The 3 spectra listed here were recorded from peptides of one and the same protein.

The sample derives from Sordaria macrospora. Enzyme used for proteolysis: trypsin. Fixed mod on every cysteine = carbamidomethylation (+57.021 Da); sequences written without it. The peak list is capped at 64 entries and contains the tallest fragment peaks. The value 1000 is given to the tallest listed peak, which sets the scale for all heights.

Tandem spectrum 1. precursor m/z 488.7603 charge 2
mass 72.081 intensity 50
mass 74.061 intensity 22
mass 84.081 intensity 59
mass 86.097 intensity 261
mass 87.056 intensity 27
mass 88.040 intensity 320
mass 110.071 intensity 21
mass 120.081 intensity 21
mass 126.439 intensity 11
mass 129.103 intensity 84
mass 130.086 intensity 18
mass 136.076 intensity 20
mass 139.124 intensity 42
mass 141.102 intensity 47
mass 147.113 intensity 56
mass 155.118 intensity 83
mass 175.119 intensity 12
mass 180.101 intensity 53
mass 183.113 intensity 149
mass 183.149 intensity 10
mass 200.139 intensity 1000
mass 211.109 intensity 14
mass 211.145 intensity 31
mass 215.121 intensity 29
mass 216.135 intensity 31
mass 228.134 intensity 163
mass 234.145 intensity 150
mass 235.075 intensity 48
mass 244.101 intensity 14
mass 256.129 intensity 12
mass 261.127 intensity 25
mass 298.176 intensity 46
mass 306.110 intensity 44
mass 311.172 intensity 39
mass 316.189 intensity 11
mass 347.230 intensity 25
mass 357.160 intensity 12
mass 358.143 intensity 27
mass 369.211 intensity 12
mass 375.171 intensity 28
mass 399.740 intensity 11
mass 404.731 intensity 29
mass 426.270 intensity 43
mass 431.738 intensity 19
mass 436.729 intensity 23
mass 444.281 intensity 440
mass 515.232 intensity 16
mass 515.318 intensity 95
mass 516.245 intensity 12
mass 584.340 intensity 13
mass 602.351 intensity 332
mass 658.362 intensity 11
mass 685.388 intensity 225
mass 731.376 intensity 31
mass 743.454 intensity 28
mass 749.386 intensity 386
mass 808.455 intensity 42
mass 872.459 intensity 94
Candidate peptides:
* NIM[Oxidation]SAPLSK (prob. 0.99)
Fragment ions: [(84.081, "Imm-K-NH3"), (86.097, "Imm-L/I"), (87.056, "a1"), (129.103, "y1-H2O"), (130.086, "y1-NH3"), (147.113, "y1"), (183.149, "int PL-CO"), (200.139, "a2"), (211.109, "b2-NH3"), (211.145, "int PL"), (216.135, "y2-H2O"), (228.134, "b2"), (234.145, "y2"), (235.075, "int M[Oxidation]S"), (256.129, "int SAP"), (261.127, "int IM[Oxidation]"), (298.176, "int PLS"), (306.110, "int M[Oxidation]SA"), (311.172, "b3-CH4SO"), (347.230, "y3"), (357.160, "b3-H2O"), (358.143, "b3-NH3"), (369.211, "int SAPL"), (375.171, "b3"), (399.740, "y8-CH4SO++"), (426.270, "y4-H2O"), (431.738, "y8++"), (444.281, "y4"), (515.232, "b5-H2O"), (515.318, "y5"), (584.340, "y6-H2O"), (602.351, "y6"), (685.388, "y7-CH4SO"), (731.376, "y7-H2O"), (749.386, "y7")]

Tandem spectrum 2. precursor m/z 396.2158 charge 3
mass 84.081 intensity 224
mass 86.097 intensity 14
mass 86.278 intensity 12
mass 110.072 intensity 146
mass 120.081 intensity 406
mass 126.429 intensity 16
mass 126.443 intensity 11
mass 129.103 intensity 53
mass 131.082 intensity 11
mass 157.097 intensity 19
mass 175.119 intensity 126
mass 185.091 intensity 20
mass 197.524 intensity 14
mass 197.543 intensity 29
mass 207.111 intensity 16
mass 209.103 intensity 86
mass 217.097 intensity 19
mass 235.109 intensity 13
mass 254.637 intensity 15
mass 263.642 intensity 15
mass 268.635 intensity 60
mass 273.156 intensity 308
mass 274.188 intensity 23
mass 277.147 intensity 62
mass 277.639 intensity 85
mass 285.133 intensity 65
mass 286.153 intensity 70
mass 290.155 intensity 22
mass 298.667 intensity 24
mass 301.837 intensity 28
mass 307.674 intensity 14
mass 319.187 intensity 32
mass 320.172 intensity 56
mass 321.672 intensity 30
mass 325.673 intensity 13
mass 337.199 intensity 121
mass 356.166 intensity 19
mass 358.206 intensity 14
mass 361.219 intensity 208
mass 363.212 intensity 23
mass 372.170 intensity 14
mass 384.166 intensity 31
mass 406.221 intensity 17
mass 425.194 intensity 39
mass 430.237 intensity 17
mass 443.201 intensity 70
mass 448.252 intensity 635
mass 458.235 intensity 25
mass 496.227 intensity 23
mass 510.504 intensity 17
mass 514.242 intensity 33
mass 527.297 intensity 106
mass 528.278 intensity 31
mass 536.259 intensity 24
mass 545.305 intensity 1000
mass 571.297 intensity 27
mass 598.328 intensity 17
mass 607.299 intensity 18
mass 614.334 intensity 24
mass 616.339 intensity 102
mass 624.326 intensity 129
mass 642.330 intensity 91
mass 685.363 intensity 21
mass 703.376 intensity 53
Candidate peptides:
* KAHFSAPSSVR (prob. 0.99)
Fragment ions: [(84.081, "Imm-K-NH3"), (110.072, "Imm-H"), (120.081, "Imm-F"), (157.097, "int PS-CO"), (175.119, "y1"), (185.091, "int PS"), (207.111, "int FS-CO"), (209.103, "int AH"), (217.097, "int FS-H2O"), (235.109, "int FS"), (273.156, "y5++"), (274.188, "y2"), (277.147, "b5-H2O++"), (277.639, "b5-NH3++"), (285.133, "int HF"), (286.153, "b5++"), (319.187, "b3-H2O"), (320.172, "b3-NH3"), (321.672, "b6++"), (337.199, "b3"), (361.219, "y3"), (430.237, "y4-H2O"), (443.201, "int AHFS"), (448.252, "y4"), (527.297, "y5-H2O"), (528.278, "y5-NH3"), (545.305, "y5"), (571.297, "b5"), (598.328, "y6-H2O"), (616.339, "y6"), (624.326, "b6-H2O"), (642.330, "b6"), (685.363, "y7-H2O"), (703.376, "y7")]

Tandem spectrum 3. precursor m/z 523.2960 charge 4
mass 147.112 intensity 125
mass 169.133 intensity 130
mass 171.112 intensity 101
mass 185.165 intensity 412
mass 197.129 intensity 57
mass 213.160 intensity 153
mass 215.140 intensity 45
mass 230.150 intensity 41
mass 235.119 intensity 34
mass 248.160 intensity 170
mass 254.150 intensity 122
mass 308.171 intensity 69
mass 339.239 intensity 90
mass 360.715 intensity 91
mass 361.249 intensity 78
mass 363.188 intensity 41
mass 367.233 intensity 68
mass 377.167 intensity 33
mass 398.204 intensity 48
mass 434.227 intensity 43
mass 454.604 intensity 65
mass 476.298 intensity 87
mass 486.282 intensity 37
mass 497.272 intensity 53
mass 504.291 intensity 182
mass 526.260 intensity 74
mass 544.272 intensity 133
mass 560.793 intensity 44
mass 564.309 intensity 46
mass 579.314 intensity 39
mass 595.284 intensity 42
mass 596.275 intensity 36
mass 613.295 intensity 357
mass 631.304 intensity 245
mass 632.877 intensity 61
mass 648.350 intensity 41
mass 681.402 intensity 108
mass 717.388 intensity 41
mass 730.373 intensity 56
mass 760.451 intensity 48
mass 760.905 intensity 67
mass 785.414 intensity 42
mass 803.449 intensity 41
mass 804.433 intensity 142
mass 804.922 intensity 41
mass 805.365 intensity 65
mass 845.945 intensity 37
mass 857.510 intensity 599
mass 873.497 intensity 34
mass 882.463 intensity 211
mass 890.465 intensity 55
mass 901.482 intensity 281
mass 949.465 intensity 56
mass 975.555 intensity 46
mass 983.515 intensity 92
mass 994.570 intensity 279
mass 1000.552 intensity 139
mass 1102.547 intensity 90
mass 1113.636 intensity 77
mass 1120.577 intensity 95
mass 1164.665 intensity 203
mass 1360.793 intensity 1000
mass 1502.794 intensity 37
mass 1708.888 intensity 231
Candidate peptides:
* DKATGASVPVGIHPSNVVITK (prob. 0.99)
Fragment ions: [(147.112, "y1"), (169.133, "int VP-CO"), (171.112, "int GI"), (197.129, "int VP"), (215.140, "int IT"), (230.150, "y2-H2O"), (235.119, "int HP"), (248.160, "y2"), (254.150, "int PVG"), (308.171, "int GIH"), (367.233, "int PVGI"), (398.204, "b4-H2O"), (497.272, "int PSNVV"), (504.291, "int PVGIH"), (526.260, "b6-H2O"), (544.272, "b6"), (613.295, "b7-H2O"), (631.304, "b7"), (730.373, "b8"), (760.451, "y7"), (857.510, "y8"), (983.515, "b11"), (994.570, "y9"), (1164.665, "y11"), (1360.793, "y13")]
Likely co-fragmented peptide: VIVATSSSLLHTPHTLASEK/4 at m/z 523.54, with b2 213.160, y3 363.188, y4 434.227, y7 785.414, y8 882.463, y10 1120.577, y16 1708.888

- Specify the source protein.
  KOW domain-containing protein (SMACR_07803, A0A8S8ZH19).

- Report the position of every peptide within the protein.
  KAHFSAPSSVR (113-123), NIMSAPLSK (125-133), DKATGASVPVGIHPSNVVITK (184-204).

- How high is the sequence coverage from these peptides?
  Of 232 residues, they cover 41 (18%).